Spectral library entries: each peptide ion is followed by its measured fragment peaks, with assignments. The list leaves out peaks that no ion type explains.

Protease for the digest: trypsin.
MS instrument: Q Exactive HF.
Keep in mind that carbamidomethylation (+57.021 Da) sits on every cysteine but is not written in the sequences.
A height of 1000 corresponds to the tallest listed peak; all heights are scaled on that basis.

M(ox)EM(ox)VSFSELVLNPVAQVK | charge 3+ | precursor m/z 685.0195
m/z 120.081 (I=1000) imm. F
m/z 641.396 (I=888) y6
m/z 755.440 (I=571) y7
m/z 868.524 (I=451) y8
m/z 185.165 (I=369) LV-CO internal
m/z 973.363 (I=332) b8
m/z 445.277 (I=267) y4
m/z 523.189 (I=243) b4
m/z 213.160 (I=227) LV internal
m/z 147.113 (I=211) y1
m/z 197.128 (I=211) PV internal
m/z 1086.450 (I=203) b9
m/z 129.103 (I=188) y1-H2O
m/z 228.134 (I=107) LN internal
m/z 396.225 (I=106) PVAQ internal
m/z 424.121 (I=100) b3
m/z 246.181 (I=98) y2
m/z 495.292 (I=88) PVAQV internal
m/z 130.086 (I=85) y1-NH3
ID confidence: 99%

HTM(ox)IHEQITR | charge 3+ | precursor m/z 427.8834
m/z 110.071 (I=1000) imm. H
m/z 175.119 (I=668) y1
m/z 646.351 (I=344) y5
m/z 392.209 (I=274) y6++
m/z 517.309 (I=234) y4
m/z 783.411 (I=170) y6
m/z 406.551 (I=159) precursor-CH4SO+++
m/z 421.881 (I=145) precursor-H2O+++
m/z 276.167 (I=125) y2
m/z 389.251 (I=123) y3
m/z 102.055 (I=94) imm. E
m/z 158.092 (I=61) y1-NH3
m/z 628.345 (I=57) y5-H2O
m/z 239.114 (I=52) b2
m/z 322.150 (I=48) b3-CH4SO
m/z 499.229 (I=47) b4
ID confidence: 99%

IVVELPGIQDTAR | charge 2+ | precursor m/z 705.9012
m/z 857.445 (I=1000) y8
m/z 185.165 (I=929) a2
m/z 213.159 (I=889) b2
m/z 175.119 (I=298) y1
m/z 229.118 (I=240) VE internal
m/z 441.271 (I=189) b4
m/z 201.123 (I=162) VE-CO internal
m/z 970.533 (I=160) y9
m/z 1099.570 (I=152) y10
m/z 342.201 (I=140) VEL internal
m/z 328.186 (I=105) VVE internal
m/z 312.228 (I=101) b3
m/z 429.227 (I=73) y8++
m/z 347.204 (I=72) y3
ID confidence: 99%

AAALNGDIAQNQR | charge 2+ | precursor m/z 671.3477
m/z 1015.490 (I=1000) y9
m/z 214.118 (I=893) b3
m/z 616.314 (I=540) y5
m/z 901.446 (I=538) y8
m/z 729.399 (I=451) y6
m/z 143.081 (I=340) b2
m/z 175.118 (I=335) y1
m/z 417.218 (I=272) y3
m/z 545.276 (I=269) y4
m/z 998.462 (I=233) y9-NH3
m/z 157.133 (I=194) AL-CO internal
m/z 844.422 (I=179) y7
m/z 1128.562 (I=148) y10
m/z 228.133 (I=132) LN internal
m/z 115.087 (I=106) a2
m/z 299.206 (I=93) a4
m/z 327.201 (I=90) b4
m/z 287.097 (I=84) NGD internal
m/z 481.238 (I=80) b6-NH3
m/z 185.128 (I=79) AL internal
m/z 256.164 (I=70) AAL internal
m/z 1199.611 (I=68) y11
ID confidence: 99%